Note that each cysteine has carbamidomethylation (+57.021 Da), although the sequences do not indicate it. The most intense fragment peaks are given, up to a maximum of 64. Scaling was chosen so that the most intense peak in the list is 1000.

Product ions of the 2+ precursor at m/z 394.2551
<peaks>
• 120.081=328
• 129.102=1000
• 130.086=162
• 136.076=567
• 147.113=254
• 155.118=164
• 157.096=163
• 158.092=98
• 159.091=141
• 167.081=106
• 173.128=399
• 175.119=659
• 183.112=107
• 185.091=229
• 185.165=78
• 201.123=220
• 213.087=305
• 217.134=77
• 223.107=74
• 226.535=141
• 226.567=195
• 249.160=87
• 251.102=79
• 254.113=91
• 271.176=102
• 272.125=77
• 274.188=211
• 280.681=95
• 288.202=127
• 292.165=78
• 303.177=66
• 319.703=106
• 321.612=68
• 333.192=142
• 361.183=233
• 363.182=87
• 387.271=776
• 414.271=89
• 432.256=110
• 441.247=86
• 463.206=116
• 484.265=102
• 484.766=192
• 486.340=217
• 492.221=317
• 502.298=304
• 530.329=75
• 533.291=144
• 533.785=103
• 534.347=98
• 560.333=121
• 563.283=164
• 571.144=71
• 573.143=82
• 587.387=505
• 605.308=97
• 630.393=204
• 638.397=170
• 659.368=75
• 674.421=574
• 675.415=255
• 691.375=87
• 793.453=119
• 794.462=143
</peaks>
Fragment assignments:
175.119  y1 +R
288.202  y2 +L
387.271  y3 +V
486.340  y4 +V
587.387  y5 +T
674.421  y6 +S
201.123  b2 +LS
158.092  y1-17
271.176  y2-17
183.112  b2-18
173.128  a2
Proposed sequence: LSTVVLR [firm, 99%]
Modified residues: none | Chemical formula: C35H66N10O10 | Precursor mass error: -0.9 ppm | Cleavages seen: 6 of 6 | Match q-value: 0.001 | Source protein: Uncharacterized protein (Ferpe_1697, H9UE11) | Organism: Fervidobacterium pennivorans | Order not shown by the fragments: none

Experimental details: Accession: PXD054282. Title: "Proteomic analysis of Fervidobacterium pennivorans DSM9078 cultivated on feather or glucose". The sample comes from Fervidobacterium pennivorans DSM 9078. Sample details: strain: DSM 9078; genome: CP003260. Digested with trypsin. Instrument for these spectra: Orbitrap Exploris 480.